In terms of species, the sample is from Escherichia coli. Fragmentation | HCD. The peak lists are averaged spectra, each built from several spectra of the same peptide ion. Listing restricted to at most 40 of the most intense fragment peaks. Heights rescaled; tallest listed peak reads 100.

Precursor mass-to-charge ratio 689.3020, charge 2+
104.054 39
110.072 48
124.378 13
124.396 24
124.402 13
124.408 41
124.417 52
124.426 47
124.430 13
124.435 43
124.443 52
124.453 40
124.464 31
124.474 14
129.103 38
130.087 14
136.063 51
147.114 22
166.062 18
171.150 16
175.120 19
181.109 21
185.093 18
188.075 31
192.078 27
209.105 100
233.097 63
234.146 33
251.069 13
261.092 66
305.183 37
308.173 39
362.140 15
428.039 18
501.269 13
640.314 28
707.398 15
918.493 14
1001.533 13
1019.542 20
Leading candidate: METT[Phospho]QTSTIASK - 0.85; else METTQT[Phospho]STIASK - 0.05
These differ only in where the modification sits.
Chemical formula: C52H93N14O25PS
Calculated mass: 1376.5895 Da
Protein match: Serine transporter SdaC (sdaC, P0AAD6)
Protein's organism: Escherichia coli
Order not shown by the fragments: M1-E2, T4-Q5, T6-I9
Assignments for the first candidate: 104.05 is M immonium | 129.10 is y1-H2O | 130.09 is y1-NH3 | 147.11 is y1 | 233.10 is a2 | 234.15 is y2 | 261.09 is b2 | 305.18 is y3 | 362.14 is b3 | 640.31 is prec-H3PO4++ | 707.40 is y7 | 918.49 is y9-H3PO4 | 1019.54 is y10-H3PO4